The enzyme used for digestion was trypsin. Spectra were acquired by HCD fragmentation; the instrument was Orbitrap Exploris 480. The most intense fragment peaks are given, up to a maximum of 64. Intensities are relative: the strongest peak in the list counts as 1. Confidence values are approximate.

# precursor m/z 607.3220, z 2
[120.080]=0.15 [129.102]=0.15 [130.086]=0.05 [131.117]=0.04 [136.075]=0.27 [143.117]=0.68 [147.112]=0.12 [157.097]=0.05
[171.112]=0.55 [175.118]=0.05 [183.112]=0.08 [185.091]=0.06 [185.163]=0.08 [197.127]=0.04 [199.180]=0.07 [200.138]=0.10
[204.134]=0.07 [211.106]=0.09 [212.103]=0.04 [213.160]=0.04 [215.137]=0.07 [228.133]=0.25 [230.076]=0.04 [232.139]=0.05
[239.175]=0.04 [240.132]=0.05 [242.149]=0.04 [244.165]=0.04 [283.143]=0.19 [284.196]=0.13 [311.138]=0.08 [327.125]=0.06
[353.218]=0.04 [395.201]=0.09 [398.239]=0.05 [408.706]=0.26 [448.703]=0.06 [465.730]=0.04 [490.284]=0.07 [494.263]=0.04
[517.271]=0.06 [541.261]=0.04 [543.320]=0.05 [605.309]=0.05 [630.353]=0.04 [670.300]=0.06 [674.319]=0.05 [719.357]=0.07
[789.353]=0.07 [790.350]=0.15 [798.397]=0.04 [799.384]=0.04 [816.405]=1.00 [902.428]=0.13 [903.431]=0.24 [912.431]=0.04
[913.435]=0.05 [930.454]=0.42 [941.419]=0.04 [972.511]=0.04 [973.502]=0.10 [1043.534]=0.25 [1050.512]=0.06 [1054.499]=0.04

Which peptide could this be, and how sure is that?
AVLNPNDTLEK - almost certain

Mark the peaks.
y1 (147.11) | y4 (490.28) | y5 (605.31) | y6 (719.36) | y7 (816.41) | y7²⁺ (408.71) | y8 (930.45) | y8²⁺ (465.73) | y9 (1043.53) | b2 (171.11) | b3 (284.20) | b4 (398.24) | y1-H2O (129.10) | y1-NH3 (130.09) | y7-H2O (798.40) | y7-NH3 (799.38) | y8-H2O (912.43) | b10-NH3 (1050.51) | a2 (143.12) | int(VL-CO) (185.16) | int(TL-H2O) (197.13) | int(LN-CO) (200.14) | int(NP) (212.10) | int(VL) (213.16) | int(TL) (215.14) | int(LN) (228.13) | int(ND) (230.08) | int(PNDTL) (541.26) | int(PNDTLE) (670.30)

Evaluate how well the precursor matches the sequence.
theoretical_mz=607.3248; error=-4.6 ppm.

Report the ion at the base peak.
Ion: y7. m/z: 816.405. Corresponds to the last 7 residues (PNDTLEK), charge 1+.

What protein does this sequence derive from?
Ubiquitin carboxyl-terminal hydrolase 47 (CELE_T05H10.1, Q22240), residues 1142 to 1152.

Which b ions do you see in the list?
b2, b3 and b4.